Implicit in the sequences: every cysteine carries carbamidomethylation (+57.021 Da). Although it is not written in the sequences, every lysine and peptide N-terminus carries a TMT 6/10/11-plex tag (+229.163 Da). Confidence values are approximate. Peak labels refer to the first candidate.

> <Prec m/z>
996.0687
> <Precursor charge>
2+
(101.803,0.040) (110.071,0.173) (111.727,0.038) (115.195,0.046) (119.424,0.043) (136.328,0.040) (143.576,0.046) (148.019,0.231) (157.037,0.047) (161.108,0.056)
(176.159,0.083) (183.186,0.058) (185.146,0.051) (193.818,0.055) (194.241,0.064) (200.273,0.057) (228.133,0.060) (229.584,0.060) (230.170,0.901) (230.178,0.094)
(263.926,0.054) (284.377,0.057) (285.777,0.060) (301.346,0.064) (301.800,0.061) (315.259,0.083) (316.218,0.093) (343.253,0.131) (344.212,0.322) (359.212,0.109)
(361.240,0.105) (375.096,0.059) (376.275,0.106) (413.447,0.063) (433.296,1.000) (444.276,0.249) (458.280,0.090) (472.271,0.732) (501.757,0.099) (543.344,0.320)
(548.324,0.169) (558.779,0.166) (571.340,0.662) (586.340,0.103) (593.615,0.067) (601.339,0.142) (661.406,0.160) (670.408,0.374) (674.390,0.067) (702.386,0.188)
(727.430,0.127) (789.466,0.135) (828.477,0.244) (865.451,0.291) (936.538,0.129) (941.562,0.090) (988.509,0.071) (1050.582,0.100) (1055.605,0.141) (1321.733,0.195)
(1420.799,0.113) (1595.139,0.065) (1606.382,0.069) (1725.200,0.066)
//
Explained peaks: y1 (376.275), y2 (433.296), y3 (548.324), y4 (661.406), y5 (789.466), y6 (936.538), y7 (1050.582), y10 (1321.733), y11 (1420.799), b1 (344.212), b2 (472.271), b3 (571.340), b4 (670.408), b5 (727.430), b6 (828.477), b7 (941.562), b8 (1055.605), y11-NH3^2+ (702.386), a1 (316.218), a2 (444.276), a3 (543.344), int. QV (228.133), cleaved tag (230.170)
Peptide call: NQVVGTINFQLDGK
Certainty: high, 99%
Modifications: only the fixed ones; Chemical formula: C83[13C]8H149N21[15N]2O26; Precursor mass error: -1.2 ppm; Bond coverage: 13 of 13; Residues the ladder does not order: none

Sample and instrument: The proteins were cleaved with trypsin. Instrument used: Orbitrap Fusion Lumos.